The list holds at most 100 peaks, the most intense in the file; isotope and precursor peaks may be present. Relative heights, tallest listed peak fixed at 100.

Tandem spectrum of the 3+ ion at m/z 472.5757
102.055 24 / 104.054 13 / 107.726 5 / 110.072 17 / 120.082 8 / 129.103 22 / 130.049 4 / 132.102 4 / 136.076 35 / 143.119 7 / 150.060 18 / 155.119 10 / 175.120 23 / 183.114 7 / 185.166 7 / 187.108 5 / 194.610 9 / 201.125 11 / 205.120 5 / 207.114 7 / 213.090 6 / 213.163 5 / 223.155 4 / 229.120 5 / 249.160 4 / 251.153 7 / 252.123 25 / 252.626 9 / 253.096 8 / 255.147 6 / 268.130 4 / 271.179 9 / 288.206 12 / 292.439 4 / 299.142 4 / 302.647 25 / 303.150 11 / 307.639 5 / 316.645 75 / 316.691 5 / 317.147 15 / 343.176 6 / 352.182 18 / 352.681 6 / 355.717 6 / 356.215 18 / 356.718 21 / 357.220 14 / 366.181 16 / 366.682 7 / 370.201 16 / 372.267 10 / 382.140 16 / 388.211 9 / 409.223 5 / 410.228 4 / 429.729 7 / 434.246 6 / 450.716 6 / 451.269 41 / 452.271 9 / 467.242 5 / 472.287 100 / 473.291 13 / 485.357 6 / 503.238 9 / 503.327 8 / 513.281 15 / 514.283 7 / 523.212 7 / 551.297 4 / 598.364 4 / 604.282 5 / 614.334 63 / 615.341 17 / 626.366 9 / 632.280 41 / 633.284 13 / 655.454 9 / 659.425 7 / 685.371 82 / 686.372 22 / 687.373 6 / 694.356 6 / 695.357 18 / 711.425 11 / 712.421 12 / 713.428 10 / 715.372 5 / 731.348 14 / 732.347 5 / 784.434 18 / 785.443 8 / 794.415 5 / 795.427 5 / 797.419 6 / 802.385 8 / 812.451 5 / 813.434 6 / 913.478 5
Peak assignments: 175.120: y1, 288.206: y2, 451.269: y3, 614.334: y4, 685.371: y5, 784.434: y6, 913.478: y7, 251.153: b2, 388.211: b3, 194.610: b3^2, 503.238: b4, 252.123: b4^2, 632.280: b5, 316.645: b5^2, 731.348: b6, 366.181: b6^2, 802.385: b7, 271.179: y2-NH3, 434.246: y3-NH3, 370.201: b3-H2O, 307.639: b5-H2O^2, 223.155: a2, 201.125: EV-CO internal, 229.120: EV internal, 253.096: HD internal, 382.140: HDE internal, 102.055: imm E, 110.072: imm H, 136.076: imm Y, 252.626: b4^2 13C, 317.147: b5^2 13C, 366.682: b6^2 13C, 452.271: y3 13C, 615.341: y4 13C, 633.284: b5 13C, 686.372: y5 13C, 687.373: y5 13C2, 732.347: b6 13C, 785.443: y6 13C
Putative IDs:
1) HIHDEVAYYIR, probability 75%
2) HLHDEVAYYIR, probability 20%
I/L variants: identical fragment masses.
Measured neutral mass: 1414.705 Da

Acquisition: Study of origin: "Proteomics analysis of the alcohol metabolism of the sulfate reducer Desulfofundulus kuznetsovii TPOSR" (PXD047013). The sample originates from Desulfofundulus sp. TPOSR. Proteolysis: trypsin. Acquisition details: instrument Orbitrap Exploris 480, fragmentation HCD.